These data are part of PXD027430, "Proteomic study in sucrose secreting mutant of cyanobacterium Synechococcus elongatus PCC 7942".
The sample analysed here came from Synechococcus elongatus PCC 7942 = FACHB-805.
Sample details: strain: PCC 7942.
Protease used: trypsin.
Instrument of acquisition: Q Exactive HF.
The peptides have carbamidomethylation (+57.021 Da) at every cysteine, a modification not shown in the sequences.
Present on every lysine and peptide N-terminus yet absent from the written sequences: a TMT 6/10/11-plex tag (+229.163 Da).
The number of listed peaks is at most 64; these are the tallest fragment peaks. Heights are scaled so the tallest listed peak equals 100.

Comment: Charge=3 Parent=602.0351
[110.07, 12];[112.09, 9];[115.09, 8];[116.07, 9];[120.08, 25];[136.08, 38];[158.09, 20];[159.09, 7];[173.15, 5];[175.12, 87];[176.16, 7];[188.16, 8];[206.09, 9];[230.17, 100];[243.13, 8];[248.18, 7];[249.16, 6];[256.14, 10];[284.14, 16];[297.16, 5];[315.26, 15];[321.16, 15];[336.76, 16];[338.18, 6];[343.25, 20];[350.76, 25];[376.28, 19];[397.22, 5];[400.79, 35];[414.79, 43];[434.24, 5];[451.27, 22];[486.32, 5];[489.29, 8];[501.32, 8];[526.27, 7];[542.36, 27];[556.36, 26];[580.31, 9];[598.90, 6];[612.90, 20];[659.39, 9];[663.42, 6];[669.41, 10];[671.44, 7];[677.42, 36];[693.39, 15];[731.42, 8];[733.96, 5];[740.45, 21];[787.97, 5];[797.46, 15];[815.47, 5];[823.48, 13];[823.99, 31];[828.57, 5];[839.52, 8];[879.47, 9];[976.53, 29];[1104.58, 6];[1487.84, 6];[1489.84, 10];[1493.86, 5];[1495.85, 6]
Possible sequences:
* LKQPWLELYR - 0.99
Modified residues: only the fixed ones
Elemental formula: C81[13C]8H140N18[15N]2O19
Precursor error: +1.2 ppm
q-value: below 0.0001
From protein: Heat shock protein DnaJ-like (Synpcc7942_2306, Q31KT3)
Protein's organism: Synechococcus elongatus
Observed mass: 1803.083 Da
Interpreted peaks:
[110.07, 12] "?";[112.09, 9] "imm(R-NH3)";[115.09, 8] "?";[116.07, 9] "?";[120.08, 25] "?";[136.08, 38] "imm(Y)";[158.09, 20] "y1-NH3";[159.09, 7] "imm(W)";[173.15, 5] "?";[175.12, 87] "y1";[176.16, 7] "?";[188.16, 8] "?";[206.09, 9] "?";[230.17, 100] "whole tag";[243.13, 8] "internal LE";[248.18, 7] "?";[249.16, 6] "?";[256.14, 10] "internal PW-CO";[284.14, 16] "internal PW";[297.16, 5] "?";[315.26, 15] "a1";[321.16, 15] "y2-NH3";[336.76, 16] "?";[338.18, 6] "y2";[343.25, 20] "b1";[350.76, 25] "b2++";[376.28, 19] "?";[397.22, 5] "internal PWL";[400.79, 35] "?";[414.79, 43] "b3++";[434.24, 5] "y3-NH3";[451.27, 22] "y3";[486.32, 5] "internal KQ";[489.29, 8] "?";[501.32, 8] "?";[526.27, 7] "internal PWLE";[542.36, 27] "?";[556.36, 26] "b5++";[580.31, 9] "y4";[598.90, 6] "?";[612.90, 20] "b6++";[659.39, 9] "?";[663.42, 6] "?";[669.41, 10] "?";[671.44, 7] "?";[677.42, 36] "b7++";[693.39, 15] "y5";[731.42, 8] "y9++";[733.96, 5] "b8++";[740.45, 21] "?";[787.97, 5] "?";[797.46, 15] "?";[815.47, 5] "?";[823.48, 13] "?";[823.99, 31] "?";[828.57, 5] "b3";[839.52, 8] "?";[879.47, 9] "y6";[976.53, 29] "y7";[1104.58, 6] "y8";[1487.84, 6] "?";[1489.84, 10] "?";[1493.86, 5] "?";[1495.85, 6] "?"
Probably mixed in: LSAPAAVVAPQAIAAAR, 3+, precursor 602.70. Ions: 501.32 = b3; 669.41 = b5; 740.45 = b6; 797.46 = y8; 839.52 = b7